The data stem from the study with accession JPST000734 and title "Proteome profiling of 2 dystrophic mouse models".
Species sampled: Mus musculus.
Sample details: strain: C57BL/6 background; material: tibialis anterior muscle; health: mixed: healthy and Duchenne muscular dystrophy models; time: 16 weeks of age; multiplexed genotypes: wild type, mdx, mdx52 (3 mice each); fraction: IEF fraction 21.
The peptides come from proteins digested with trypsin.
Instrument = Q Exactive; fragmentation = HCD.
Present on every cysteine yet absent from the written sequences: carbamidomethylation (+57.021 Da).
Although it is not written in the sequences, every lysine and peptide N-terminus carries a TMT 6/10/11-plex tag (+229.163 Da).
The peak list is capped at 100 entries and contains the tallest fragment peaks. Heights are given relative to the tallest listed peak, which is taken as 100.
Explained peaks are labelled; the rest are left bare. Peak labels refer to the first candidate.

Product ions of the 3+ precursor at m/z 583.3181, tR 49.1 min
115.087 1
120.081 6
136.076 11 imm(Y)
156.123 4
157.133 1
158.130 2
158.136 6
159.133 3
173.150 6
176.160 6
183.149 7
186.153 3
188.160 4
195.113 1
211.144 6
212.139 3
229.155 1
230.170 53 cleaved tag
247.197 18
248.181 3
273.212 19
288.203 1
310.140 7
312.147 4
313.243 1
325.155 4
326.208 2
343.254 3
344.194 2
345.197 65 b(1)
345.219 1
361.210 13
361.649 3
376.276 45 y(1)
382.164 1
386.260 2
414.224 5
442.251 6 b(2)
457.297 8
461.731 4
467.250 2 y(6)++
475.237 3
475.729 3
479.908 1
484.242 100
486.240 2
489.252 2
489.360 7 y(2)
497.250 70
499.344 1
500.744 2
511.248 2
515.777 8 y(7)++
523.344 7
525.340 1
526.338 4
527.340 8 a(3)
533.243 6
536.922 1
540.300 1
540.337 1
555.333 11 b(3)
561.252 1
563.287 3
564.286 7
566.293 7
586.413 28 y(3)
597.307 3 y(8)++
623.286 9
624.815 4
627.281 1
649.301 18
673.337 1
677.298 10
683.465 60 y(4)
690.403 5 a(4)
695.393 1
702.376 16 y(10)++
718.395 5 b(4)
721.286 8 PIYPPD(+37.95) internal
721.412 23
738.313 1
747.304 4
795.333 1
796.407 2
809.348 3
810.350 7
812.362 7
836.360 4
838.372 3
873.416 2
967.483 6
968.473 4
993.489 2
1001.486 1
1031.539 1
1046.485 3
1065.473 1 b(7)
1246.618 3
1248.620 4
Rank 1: DPIYPPDPPIK, carrying a calcium ion in place of two protons (+37.947 Da) at an undetermined site, highly likely